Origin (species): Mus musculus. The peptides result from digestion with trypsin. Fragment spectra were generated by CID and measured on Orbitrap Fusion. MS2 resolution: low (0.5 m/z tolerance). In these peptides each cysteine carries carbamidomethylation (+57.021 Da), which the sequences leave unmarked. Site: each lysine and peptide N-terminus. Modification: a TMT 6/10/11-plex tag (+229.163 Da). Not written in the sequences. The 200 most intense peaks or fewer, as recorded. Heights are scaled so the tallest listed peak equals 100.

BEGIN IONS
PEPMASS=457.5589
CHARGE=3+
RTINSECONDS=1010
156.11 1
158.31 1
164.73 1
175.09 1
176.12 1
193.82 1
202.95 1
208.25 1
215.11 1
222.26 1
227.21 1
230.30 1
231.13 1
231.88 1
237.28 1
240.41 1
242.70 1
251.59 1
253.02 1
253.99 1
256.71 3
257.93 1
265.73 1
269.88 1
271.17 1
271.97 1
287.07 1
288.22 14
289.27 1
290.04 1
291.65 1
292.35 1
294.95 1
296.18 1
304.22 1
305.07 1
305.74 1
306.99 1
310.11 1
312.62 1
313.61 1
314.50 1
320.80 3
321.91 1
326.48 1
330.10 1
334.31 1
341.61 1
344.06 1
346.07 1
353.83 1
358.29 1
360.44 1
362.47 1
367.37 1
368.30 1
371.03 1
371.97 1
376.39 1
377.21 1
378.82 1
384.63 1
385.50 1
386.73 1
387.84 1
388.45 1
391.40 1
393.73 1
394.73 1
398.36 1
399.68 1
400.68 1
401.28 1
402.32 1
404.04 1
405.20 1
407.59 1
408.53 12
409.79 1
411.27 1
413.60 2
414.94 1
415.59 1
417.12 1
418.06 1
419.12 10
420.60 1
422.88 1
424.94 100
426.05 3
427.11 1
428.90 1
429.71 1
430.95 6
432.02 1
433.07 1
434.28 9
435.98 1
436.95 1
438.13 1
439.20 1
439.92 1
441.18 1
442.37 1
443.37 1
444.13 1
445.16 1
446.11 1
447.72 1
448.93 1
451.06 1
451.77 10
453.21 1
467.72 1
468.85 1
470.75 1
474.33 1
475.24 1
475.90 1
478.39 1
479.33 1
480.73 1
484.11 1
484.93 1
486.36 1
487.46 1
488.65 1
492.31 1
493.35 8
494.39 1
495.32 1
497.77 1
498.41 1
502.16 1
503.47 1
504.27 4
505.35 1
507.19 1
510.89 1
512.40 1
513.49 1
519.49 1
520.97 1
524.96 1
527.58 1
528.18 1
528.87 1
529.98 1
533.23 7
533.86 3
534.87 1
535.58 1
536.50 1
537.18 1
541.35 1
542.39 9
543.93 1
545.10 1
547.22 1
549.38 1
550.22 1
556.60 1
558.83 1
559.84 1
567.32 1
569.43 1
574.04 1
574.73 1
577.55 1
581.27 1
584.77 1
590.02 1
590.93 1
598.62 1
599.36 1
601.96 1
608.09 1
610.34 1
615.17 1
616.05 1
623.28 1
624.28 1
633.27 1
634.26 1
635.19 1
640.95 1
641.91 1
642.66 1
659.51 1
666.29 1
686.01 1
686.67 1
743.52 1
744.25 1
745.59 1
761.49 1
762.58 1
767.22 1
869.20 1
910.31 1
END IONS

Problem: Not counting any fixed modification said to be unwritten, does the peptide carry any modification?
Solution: Yes, the peptide bears phosphorylation on S3.

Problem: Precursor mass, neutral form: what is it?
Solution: In daltons, 1369.655, from (m/z − 1.00728) × 3.

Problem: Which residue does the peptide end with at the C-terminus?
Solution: Arginine (R).

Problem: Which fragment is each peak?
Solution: 288.22 y2, 504.27 y4, 434.28 b5 2+, 542.39 b7 2+, 256.71 b3-H3PO4 2+, 320.80 b4-H3PO4 2+, 533.23 b7-H2O 2+, 493.35 y8 2+ or b7-H3PO4 2+, 424.94 precursor-H3PO4 3+, 451.77 precursor-H2O 3+, 505.35 y4 M+1

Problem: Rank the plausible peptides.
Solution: RGS(ph)QESELR [confident, 99%]

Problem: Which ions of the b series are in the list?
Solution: b5 and b7.

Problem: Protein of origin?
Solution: Isoform 2 of Calcium/calmodulin-dependent protein kinase type 1D (Camk1d, Q8BW96-2), residues 347 to 355; it is shared, with other genes numbering 2.

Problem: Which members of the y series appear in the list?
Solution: y2 and y4.

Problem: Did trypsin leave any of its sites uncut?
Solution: 1 found, after R1.